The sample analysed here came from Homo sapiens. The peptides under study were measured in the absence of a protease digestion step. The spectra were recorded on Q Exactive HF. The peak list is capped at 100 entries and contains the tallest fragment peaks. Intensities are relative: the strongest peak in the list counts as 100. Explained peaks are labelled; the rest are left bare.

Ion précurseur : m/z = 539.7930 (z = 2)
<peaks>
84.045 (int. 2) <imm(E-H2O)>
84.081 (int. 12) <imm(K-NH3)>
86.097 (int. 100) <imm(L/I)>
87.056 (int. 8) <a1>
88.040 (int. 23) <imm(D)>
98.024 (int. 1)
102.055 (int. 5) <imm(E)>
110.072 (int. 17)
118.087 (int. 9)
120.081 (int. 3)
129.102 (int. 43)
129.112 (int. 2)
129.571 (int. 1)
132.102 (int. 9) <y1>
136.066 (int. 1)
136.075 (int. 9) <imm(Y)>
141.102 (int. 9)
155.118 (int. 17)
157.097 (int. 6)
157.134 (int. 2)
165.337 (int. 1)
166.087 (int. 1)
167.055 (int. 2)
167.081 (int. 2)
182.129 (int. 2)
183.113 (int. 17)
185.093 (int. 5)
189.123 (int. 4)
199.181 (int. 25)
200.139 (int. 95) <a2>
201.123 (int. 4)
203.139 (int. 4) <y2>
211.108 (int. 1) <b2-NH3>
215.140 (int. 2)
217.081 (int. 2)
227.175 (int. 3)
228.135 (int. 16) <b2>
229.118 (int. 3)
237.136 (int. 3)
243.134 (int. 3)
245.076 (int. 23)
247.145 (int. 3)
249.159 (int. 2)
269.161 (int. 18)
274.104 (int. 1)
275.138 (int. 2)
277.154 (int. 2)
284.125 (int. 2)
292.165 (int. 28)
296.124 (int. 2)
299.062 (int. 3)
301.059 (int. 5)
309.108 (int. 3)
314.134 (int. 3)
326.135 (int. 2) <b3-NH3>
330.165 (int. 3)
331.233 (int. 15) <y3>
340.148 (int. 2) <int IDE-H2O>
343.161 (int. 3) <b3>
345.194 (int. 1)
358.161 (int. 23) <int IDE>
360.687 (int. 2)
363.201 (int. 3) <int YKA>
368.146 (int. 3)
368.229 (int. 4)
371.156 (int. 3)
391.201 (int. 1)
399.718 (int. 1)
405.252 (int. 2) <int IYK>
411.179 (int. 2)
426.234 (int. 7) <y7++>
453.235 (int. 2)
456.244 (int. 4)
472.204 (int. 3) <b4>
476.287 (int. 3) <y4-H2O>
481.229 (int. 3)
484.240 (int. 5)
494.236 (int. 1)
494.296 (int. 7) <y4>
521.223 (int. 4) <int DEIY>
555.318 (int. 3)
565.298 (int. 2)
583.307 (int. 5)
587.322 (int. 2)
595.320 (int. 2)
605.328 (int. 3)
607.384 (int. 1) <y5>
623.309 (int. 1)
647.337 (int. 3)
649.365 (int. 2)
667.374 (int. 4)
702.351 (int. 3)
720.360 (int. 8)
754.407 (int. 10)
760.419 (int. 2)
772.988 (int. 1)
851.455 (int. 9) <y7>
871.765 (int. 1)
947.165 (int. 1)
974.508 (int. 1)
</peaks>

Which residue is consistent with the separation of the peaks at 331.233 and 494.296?
Peak-to-peak difference 163.063; matches tyrosine (Y), residue mass 163.063.

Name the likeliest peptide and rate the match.
NIDEIYKAL 99%

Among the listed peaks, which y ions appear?
y1, y2, y3, y4, y5 and y7.

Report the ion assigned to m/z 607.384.
For m/z 607.384, the assignment is y5: the last 5 residues (IYKAL), charge 1+.